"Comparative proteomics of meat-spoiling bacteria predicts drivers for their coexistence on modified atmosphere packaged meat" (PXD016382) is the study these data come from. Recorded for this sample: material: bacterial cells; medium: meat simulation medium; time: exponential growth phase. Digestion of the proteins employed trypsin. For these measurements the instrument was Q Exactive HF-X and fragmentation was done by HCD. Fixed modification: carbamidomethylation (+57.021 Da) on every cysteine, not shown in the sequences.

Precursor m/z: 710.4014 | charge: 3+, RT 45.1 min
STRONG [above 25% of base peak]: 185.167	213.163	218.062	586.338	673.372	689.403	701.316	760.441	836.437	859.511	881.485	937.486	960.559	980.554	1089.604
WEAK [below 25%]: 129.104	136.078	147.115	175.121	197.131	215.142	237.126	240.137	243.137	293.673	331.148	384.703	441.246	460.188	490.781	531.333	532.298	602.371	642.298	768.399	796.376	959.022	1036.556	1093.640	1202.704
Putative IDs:
1. IVPVKQDEALVTYSPNISR, 90%
PTMs: none
Molecular formula: C95H157N25O30
Share of listed intensity explained: 42%
Protein: Methionyl-tRNA formyltransferase (fmt, A0AAW9KB52)
Position in protein: 189-207
Neutral mass: 2128.182 Da
Residues whose order the peaks leave open: I1-V2, P3-A9, P15-S18
Peak labels:
ion	m/z
Y immonium	136.08
y1	175.12
a2	185.17
int. VP	197.13
b2	213.16
y5++	293.67
b9++	490.78
y5	586.34
y6	673.37
y7	836.44
y8	937.49
y17++	959.02
b9	980.55
y9	1036.56
b10	1093.64